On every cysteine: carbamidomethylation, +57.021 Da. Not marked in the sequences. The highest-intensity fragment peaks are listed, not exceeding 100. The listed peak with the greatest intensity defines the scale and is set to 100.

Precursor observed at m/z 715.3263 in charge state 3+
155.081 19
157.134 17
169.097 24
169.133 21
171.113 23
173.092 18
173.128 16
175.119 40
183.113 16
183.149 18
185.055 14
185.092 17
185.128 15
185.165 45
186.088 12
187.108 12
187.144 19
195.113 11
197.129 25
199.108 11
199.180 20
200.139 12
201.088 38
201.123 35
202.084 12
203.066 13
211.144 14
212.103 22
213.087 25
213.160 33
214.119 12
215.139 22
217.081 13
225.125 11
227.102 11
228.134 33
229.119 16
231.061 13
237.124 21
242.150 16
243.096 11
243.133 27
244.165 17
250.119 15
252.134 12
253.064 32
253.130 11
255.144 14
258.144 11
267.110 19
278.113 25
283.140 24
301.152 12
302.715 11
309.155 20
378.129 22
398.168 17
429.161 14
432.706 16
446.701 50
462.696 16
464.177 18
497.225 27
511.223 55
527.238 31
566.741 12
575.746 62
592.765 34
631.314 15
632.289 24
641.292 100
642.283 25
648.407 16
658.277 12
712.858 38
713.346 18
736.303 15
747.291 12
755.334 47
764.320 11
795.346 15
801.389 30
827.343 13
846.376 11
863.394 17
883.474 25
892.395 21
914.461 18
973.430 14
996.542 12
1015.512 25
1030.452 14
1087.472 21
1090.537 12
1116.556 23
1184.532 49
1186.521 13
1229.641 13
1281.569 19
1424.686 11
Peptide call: GGSVNYDAVPPGGPSFDHEEL - 0.99
Formula: C94H134N24O34 | Monoisotopic mass: 2142.9494 Da | Mass error: +3.6 ppm | Explained intensity: 24% | Cleavages seen: 9 of 20 | Taxon: Caenorhabditis elegans | Measured neutral mass: 2142.957 Da
Ion assignments: 642.283 [y5] | 973.430 [y8] | 1030.452 [y9] | 1087.472 [y10] | 1184.532 [y11] | 592.765 [y11++] | 1281.569 [y12] | 641.292 [y12++] | 202.084 [b3] | 301.152 [b4] | 764.320 [b8] | 863.394 [b9] | 243.133 [y2-H2O] | 632.289 [y12-H2O++] | 283.140 [b4-H2O] | 398.168 [b5-NH3] | 747.291 [b8-NH3] | 846.376 [b9-NH3] | 212.103 [int(PGG)] | 252.134 [int(PPG)] | 309.155 [int(PPGG)] | 464.177 [int(NYDA)]

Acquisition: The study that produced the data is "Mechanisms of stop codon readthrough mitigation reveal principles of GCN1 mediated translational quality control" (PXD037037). Species listed for the study: Caenorhabditis elegans and Homo sapiens. The protease here was trypsin. Spectra were recorded on Q Exactive HF using HCD fragmentation.